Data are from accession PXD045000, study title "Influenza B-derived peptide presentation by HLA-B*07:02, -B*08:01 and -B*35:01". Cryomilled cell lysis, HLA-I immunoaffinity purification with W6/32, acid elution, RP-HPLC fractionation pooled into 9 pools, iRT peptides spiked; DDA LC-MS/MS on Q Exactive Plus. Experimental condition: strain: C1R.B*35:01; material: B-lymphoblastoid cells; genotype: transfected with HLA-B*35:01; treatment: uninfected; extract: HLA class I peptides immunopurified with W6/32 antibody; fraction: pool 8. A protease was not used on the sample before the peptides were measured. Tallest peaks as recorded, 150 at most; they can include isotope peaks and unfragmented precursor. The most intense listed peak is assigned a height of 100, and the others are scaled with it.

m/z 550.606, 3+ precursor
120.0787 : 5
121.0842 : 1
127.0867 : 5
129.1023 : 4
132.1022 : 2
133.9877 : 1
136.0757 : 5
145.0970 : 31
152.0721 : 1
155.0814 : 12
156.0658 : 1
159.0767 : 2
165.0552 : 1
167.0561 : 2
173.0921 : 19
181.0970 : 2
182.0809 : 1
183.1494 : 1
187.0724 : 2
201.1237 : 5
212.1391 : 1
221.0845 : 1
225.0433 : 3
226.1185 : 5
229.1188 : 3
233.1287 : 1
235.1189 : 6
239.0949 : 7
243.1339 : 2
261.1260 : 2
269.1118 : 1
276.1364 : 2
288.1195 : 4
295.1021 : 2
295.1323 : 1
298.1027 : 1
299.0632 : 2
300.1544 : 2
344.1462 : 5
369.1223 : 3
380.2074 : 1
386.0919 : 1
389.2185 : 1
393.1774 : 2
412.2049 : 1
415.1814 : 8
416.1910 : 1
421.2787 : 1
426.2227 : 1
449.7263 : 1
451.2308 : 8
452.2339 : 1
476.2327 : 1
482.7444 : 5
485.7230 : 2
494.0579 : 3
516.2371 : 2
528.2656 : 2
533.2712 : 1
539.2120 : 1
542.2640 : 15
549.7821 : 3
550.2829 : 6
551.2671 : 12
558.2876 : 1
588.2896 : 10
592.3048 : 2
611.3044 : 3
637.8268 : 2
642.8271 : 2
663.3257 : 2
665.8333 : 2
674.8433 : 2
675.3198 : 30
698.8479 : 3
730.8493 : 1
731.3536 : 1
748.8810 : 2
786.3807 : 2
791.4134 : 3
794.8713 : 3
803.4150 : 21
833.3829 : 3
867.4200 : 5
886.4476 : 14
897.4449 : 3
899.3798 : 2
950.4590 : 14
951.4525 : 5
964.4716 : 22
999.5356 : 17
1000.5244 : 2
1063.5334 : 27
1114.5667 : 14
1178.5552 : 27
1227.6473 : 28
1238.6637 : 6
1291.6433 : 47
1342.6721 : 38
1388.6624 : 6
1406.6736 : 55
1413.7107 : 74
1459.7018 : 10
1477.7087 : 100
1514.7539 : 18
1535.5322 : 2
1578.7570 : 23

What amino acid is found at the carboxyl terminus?
Glutamate (E).

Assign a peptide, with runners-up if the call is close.
- ATADLDLM[+15.9949]KSHRFE (prob. 99%)

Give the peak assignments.
1477.7087 y12, 1413.7107 y12-CH4SO, 1406.6736 y11, 1291.6433 y10, 1342.6721 y11-CH4SO, 145.0970 a2, 675.3198 y5, 1227.6473 y10-CH4SO, 1178.5552 y9, 1063.5334 y8, 1578.7570 y13, 803.4150 y6, 173.0921 b2, 1514.7539 y13-CH4SO, 999.5356 y8-CH4SO, 886.4476 y7-CH4SO, 950.4590 y7, 1114.5667 y9-CH4SO, 155.0814 b2-H2O, 588.2896 y4, 1459.7018 y12-H2O, 415.1814 int. ADLD, 451.2308 y3, 1388.6624 y11-H2O, 226.1185 y3++, 120.0787 immonium F, 201.1237 int. DL-CO, 344.1462 int. DLD, 288.1195 int. TAD, 229.1188 int. DL, 528.2656 int. SHRF, 276.1364 int. M[+15.9949]K, 187.0724 int. AD, 159.0767 int. AD-CO, 300.1544 int. ADL, 261.1260 int. LM[+15.9949], 295.1323 y2, 389.2185 int. LM[+15.9949]K, 452.2339 y3 isotope, 730.8493 y12-NH3++

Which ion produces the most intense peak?
Assignment for m/z 1477.7087: y12, i.e. the last 12 residues (ADLDLMKSHRFE), charge 1+.

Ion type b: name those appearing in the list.
b2.

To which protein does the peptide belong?
Anion exchange protein 2 (SLC4A2, P04920), residues 266 to 279.